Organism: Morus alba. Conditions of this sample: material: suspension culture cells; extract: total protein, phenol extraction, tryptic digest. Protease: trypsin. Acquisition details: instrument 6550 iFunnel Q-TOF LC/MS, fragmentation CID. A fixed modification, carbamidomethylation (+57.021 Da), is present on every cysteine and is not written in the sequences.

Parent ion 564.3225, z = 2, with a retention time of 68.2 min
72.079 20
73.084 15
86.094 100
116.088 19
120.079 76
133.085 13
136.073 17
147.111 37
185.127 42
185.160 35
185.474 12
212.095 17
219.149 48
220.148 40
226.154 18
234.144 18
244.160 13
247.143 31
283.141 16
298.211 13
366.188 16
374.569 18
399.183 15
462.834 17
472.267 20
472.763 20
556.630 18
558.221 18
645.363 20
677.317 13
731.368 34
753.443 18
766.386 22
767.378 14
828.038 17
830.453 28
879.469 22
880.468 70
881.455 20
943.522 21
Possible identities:
- LALVQVEMPK (probable)
Bonds covered: 6 of 9
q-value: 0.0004
What each peak is:
* 72.079 = imm V
* 86.094 = imm L/I
* 147.111 = y1
* 185.127 = b2
* 226.154 = y2-H2O
* 244.160 = y2
* 298.211 = b3
* 366.188 = y6²⁺
* 472.267 = y8²⁺
* 731.368 = y6
* 753.443 = b7
* 943.522 = y8